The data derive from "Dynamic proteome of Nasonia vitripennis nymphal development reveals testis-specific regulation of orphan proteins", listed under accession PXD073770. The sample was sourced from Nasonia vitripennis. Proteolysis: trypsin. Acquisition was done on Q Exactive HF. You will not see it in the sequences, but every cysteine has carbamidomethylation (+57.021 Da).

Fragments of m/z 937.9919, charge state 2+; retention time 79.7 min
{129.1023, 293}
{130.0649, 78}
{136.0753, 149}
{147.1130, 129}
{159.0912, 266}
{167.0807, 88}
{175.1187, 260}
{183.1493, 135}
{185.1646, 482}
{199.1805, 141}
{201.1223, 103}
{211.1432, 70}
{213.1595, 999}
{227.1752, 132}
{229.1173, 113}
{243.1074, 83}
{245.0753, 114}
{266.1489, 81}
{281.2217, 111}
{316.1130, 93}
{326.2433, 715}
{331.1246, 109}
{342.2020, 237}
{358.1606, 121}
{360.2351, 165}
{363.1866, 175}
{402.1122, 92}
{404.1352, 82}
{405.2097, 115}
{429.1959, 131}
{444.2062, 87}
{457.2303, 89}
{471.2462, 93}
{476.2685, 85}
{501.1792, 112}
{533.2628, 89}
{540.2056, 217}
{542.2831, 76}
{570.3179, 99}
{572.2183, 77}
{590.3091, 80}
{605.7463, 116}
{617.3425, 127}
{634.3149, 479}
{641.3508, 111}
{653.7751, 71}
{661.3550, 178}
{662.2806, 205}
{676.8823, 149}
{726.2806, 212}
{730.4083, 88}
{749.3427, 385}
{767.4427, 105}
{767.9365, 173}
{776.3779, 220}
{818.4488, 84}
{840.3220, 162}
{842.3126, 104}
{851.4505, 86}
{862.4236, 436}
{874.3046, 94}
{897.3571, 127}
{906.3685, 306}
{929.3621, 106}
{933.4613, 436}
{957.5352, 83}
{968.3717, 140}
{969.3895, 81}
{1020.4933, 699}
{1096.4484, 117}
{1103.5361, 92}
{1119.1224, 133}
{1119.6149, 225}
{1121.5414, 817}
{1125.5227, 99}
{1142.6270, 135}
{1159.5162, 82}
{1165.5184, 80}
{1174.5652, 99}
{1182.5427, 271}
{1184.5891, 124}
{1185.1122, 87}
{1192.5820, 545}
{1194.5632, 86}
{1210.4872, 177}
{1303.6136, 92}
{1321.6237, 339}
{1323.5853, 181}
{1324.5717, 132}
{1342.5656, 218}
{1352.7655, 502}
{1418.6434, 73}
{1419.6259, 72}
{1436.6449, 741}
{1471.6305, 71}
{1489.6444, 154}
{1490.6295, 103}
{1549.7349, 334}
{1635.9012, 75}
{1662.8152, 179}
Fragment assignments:
ion	m/z
y1	175.12
y3	405.21
y4	533.26
y5	634.31
y6	749.34
y7	862.42
y8	933.46
y9	1020.49
y10	1121.54
y11	1192.58
y12	1321.62
y13	1436.64
y14	1549.73
y15	1662.82
b2	213.16
b3	326.24
y10-H2O	1103.54
y11-H2O	1174.57
y12-H2O	1303.61
y13-H2O	1418.64
y13-NH3	1419.63
a2	185.16
internal-LL-CO	199.18
internal-LD-CO	201.12
internal-LL	227.18
internal-LD	229.12
internal-DE	245.08
internal-DEA	316.11
internal-LLD	342.20
internal-LDE	358.16
internal-LDEA	429.20
internal-LLDE	471.25
Putative IDs: {"IVLLDEATSALDTQTER": 0.99}
Formula: C79H135N21O31; Theoretical neutral mass: 1873.9633 Da; Precursor error: +3.2 ppm; Intensity explained: 51%; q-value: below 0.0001; Source protein: ATP-binding cassette sub-family B member 6 (A0A7M7QZ49)